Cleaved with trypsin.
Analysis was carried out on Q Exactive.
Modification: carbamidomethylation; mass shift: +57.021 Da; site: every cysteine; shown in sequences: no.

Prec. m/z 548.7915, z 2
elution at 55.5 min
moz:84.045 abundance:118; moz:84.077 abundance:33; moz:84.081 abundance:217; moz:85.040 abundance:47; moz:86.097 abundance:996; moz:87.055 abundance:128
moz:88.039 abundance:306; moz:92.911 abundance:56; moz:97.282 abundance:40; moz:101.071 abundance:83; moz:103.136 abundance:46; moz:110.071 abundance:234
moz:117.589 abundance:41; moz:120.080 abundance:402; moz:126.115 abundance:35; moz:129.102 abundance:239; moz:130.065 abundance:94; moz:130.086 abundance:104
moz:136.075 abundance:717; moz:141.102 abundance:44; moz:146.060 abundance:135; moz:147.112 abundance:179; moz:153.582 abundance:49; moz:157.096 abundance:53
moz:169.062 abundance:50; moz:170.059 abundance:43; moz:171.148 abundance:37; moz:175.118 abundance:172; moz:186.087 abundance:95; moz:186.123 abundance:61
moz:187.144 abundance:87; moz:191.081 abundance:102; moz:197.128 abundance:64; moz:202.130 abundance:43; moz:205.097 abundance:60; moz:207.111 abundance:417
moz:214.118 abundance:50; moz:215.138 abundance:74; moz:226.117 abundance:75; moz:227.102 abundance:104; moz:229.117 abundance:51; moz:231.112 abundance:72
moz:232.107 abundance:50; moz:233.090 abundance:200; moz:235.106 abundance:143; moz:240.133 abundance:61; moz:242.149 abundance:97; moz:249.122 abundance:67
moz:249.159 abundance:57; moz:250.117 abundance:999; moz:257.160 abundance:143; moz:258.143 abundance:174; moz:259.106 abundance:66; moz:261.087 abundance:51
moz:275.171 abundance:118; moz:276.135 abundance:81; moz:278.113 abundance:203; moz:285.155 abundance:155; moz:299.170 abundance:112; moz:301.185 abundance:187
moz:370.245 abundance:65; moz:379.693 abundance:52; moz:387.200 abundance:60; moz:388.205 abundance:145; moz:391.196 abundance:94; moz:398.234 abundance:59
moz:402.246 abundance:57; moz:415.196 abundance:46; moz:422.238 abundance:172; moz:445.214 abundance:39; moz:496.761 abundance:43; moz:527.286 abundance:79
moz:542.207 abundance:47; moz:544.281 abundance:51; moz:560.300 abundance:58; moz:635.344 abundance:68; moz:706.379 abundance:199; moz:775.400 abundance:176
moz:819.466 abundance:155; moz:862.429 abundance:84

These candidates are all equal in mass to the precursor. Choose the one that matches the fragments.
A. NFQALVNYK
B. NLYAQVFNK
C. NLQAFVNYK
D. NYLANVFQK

Candidate D, NYLANVFQK.

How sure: 0.99
What each peak is: a2 at 250.117; L/I immonium at 86.097; Y immonium at 136.075; F immonium at 120.080; y1-H2O at 129.102; K-NH3 immonium at 84.081; b2 at 278.113; y6 at 706.379; y1 at 147.112; y2-NH3 at 258.143; y3 at 422.238; y7 at 819.466; int(ANV) at 285.155; y2-H2O at 257.160; a1 at 87.055; Q-NH3 immonium at 84.045; y2 at 275.171; int(LAN) at 299.170; y1-NH3 at 130.086; int(AN) at 186.087; b3 at 391.196; Q immonium at 101.071; int(FQ) at 276.135; y5 at 635.344; int(NV-CO) at 186.123; b2-NH3 at 261.087; int(NV) at 214.118; b4-NH3 at 445.214